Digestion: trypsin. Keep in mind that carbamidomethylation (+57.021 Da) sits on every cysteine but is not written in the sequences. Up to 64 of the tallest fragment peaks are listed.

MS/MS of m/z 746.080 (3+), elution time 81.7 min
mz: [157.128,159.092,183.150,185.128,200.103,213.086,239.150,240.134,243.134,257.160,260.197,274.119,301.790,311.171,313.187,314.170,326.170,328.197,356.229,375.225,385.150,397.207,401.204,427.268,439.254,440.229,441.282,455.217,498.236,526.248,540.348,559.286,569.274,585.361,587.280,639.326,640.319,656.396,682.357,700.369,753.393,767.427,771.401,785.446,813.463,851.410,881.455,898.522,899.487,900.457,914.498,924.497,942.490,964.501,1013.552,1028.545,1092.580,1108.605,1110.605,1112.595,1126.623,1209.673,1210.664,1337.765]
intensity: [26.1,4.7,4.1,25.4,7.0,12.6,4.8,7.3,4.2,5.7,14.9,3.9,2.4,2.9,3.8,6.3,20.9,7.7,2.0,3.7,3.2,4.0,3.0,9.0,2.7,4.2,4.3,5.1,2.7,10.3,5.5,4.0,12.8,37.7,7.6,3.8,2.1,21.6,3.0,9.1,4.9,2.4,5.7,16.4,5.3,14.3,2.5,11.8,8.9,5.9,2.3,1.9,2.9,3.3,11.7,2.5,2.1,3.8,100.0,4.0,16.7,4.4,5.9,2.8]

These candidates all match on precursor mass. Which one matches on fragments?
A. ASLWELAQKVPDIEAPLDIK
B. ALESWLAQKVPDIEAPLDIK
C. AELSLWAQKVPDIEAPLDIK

(B)

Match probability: 99%
Fragment ions: 159.092 [imm W], 185.128 [b2], 200.103 [AQ internal], 213.086 [PD internal], 243.134 [LE internal], 257.160 [QK internal], 260.197 [y2], 274.119 [SW internal], 313.187 [LAQ internal], 314.170 [b3], 326.170 [PDI internal], 328.197 [AQK internal], 356.229 [QKV internal], 375.225 [y3], 397.207 [APLD internal], 401.204 [b4], 427.268 [AQKV internal], 439.254 [PLDI internal], 441.282 [LAQK internal], 455.217 [PDIE internal], 526.248 [PDIEA internal], 559.286 [a5], 569.274 [b5-H2O], 585.361 [y5], 587.280 [b5], 656.396 [y6], 682.357 [b6-H2O], 700.369 [b6], 753.393 [b7-H2O], 767.427 [y7-H2O], 771.401 [b7], 785.446 [y7], 881.455 [b8-H2O], 898.522 [y8], 1013.552 [y9], 1092.580 [y10-H2O], 1108.605 [b10-H2O], 1110.605 [y10], 1126.623 [b10], 1209.673 [y11], 1337.765 [y12]